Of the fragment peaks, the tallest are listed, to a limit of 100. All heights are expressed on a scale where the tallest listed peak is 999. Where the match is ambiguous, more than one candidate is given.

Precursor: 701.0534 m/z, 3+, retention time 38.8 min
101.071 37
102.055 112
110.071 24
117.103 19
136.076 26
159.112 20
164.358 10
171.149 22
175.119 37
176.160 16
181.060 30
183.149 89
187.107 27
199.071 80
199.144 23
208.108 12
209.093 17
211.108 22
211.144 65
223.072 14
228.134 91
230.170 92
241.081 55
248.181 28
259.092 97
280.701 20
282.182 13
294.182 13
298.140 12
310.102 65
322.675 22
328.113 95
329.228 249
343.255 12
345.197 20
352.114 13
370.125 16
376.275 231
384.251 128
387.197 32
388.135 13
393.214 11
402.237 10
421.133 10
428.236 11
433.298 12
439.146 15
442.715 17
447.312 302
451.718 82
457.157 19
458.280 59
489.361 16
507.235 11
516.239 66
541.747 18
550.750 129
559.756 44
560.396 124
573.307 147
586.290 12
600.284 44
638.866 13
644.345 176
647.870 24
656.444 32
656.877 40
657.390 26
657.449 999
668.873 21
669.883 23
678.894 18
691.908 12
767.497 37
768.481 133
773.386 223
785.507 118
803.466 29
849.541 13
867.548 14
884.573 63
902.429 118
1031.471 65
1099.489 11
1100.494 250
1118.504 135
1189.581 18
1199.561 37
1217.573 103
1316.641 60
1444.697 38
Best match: (tmt)-DLN(deam)AEEESVVQPLAK(tmt)
Posterior probability: 99%
PTMs: a TMT 6/10/11-plex tag on the N-terminus, deamidation on N3 and a TMT 6/10/11-plex tag on K15 | Matched intensity: 74% | Backbone bonds with an ion: 14 of 14 | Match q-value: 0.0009 | Neutral mass: 2100.138 Da | Order not fixed by the main ion series: none
Ion assignments:
immonium Q	101.071
immonium E	102.055
SV-CO internal	159.112
VV-CO internal	171.149
PL-CO internal	183.149
SV internal	187.107
VV internal	199.144
PL internal	211.144
VQ internal	228.134
tag ion	230.170
EE-H2O internal	241.081
EE internal	259.092
y3²⁺	280.701
PLA internal	282.182
y4²⁺	329.228
b1	345.197
EEE-H2O internal	370.125
y1	376.275
EEE internal	388.135
y2	447.312
b2	458.280
y3	560.396
b3	573.307
b4	644.345
y4	657.449
y5-NH3	768.481
b5	773.386
y5	785.507
y6-NH3	867.548
y6	884.573
b6	902.429
b7	1031.471
b8-H2O	1100.494
b8	1118.504
a9	1189.581
b9-H2O	1199.561
b9	1217.573
b10	1316.641
b11	1444.697

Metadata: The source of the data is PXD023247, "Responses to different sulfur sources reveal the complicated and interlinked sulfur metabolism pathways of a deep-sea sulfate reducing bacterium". Sample species: Oceanidesulfovibrio marinus. Conditions of this sample: run type: fraction series; strain: CS1; material: cells. The proteins had been digested by trypsin. Acquired on Q Exactive Plus with HCD.